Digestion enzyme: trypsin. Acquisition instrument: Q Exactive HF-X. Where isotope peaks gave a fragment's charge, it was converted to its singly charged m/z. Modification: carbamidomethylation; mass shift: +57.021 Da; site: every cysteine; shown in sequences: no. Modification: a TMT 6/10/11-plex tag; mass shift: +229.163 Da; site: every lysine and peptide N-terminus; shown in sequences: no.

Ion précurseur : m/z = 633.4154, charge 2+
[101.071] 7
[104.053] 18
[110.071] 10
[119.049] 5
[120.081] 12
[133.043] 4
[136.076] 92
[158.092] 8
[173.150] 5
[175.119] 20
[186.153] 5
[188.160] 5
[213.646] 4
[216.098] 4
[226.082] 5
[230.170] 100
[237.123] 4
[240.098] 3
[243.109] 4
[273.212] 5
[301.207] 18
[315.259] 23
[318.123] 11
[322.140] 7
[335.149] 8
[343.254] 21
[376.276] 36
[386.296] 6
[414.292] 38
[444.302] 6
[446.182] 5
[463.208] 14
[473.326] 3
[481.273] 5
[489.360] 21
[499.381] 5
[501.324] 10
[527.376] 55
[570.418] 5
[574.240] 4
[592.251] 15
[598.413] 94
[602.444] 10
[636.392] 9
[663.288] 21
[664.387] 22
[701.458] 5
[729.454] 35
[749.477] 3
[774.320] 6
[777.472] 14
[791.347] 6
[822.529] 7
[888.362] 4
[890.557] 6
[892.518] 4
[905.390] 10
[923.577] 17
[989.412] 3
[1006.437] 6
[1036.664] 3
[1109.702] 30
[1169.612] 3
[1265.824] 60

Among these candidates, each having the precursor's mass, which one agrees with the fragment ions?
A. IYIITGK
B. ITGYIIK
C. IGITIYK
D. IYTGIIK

B, peptide ITGYIIK.

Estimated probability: 99%
Peaks accounted for: {"whole tag": 230.170, "Imm-Y": 136.076, "precursor": 1265.824, "y1": 376.276, "a1": 315.259, "b4": 664.387, "b1": 343.254, "y2": 489.360, "y6": 923.577, "b5": 777.472, "b3": 501.324, "y3": 602.444, "a4": 636.392, "y5": 822.529, "internal TGY": 322.140, "b2": 444.302, "b6": 890.557, "a5": 749.477, "a3": 473.326}